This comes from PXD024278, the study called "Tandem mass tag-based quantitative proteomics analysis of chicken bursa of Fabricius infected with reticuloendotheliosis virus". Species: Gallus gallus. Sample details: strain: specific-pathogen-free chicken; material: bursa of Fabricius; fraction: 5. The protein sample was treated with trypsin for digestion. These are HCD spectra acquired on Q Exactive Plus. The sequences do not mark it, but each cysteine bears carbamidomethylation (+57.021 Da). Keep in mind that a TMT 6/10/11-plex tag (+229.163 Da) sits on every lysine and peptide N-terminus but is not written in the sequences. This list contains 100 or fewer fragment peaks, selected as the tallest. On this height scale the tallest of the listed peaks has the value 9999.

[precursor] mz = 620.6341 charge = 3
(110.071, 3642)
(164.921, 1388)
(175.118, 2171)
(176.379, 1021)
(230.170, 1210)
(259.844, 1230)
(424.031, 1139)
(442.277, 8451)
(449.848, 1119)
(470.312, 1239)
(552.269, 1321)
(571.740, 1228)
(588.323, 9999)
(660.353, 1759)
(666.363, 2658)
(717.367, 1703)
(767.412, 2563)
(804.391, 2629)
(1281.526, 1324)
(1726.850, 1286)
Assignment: QNTSGSECTSHPVAR (99%)
Modifications: only the fixed ones | Molecular formula: C71[13C]4H123N24[15N]O28S | Calculated monoisotopic mass: 1858.8795 Da | Precursor error: +0.5 ppm | Backbone bonds with an ion: 7 of 14 | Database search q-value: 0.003 | Source protein: DENN domain containing 4A (DENND4A, A0A8V0Z3U9) | Protein positions: 1580-1594 | Organism: Gallus gallus | Observed mass: 1858.880 Da
Assigned peaks:
110.071 → Imm-H
175.118 → y1
230.170 → intact tag
442.277 → y4
660.353 → b4
666.363 → y6
717.367 → b5
767.412 → y7
804.391 → b6